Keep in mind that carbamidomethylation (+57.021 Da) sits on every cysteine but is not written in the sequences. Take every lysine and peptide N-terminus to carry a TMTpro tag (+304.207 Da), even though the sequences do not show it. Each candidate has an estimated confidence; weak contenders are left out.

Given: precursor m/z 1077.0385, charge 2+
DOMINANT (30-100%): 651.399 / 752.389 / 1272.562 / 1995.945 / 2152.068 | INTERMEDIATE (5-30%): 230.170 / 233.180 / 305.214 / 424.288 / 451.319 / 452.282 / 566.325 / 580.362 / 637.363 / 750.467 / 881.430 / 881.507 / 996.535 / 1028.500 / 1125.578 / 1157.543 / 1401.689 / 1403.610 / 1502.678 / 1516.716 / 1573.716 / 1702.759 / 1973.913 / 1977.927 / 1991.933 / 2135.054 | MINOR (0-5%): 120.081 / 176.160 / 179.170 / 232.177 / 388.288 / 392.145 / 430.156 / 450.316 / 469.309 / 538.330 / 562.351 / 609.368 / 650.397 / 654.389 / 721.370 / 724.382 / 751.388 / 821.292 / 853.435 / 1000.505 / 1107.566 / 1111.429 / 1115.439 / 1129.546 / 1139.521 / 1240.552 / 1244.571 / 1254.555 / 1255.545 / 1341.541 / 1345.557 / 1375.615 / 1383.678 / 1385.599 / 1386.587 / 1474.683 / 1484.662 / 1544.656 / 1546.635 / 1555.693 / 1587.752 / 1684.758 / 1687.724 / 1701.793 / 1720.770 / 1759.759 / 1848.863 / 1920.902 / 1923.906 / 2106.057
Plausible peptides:
1) FNADEFEDMVAEK 0.99
Molecular formula: C83[13C]14H147N17[15N]4O31S
Bond coverage: 12 of 12
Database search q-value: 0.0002
Identified fragments:
imm. F	120.08
cleaved tag	305.21
internal-DEF	392.15
a1	424.29
internal-NADE	430.16
y1	451.32
b1	452.28
a2	538.33
y2-H2O	562.35
b2	566.33
y2	580.36
a3	609.37
b3	637.36
y3	651.40
y4	750.47
b4	752.39
a5	853.44
b5	881.43
y5	881.51
y6	996.54
a6	1000.51
b6	1028.50
y7-H2O	1107.57
y7	1125.58
a7	1129.55
b7	1157.54
a8	1244.57
b8-H2O	1254.56
b8-NH3	1255.55
b8	1272.56
a9	1375.62
y9-H2O	1383.68
b9-H2O	1385.60
b9-NH3	1386.59
y9	1401.69
b9	1403.61
a10	1474.68
b10-H2O	1484.66
b10	1502.68
y10	1516.72
b11-H2O	1555.69
b11	1573.72
y11	1587.75
b12-H2O	1684.76
y12	1701.79
b12	1702.76

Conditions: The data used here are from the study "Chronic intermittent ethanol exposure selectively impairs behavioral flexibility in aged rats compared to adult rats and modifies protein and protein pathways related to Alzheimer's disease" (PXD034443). Species: Rattus norvegicus. Conditions of this sample: material: hippocampus; time: aged (70 weeks old at start); tmt mix: ethanol gavage and water gavage rats; fraction: 17. Digestion: trypsin. Tandem mass spectra were obtained on Q Exactive HF.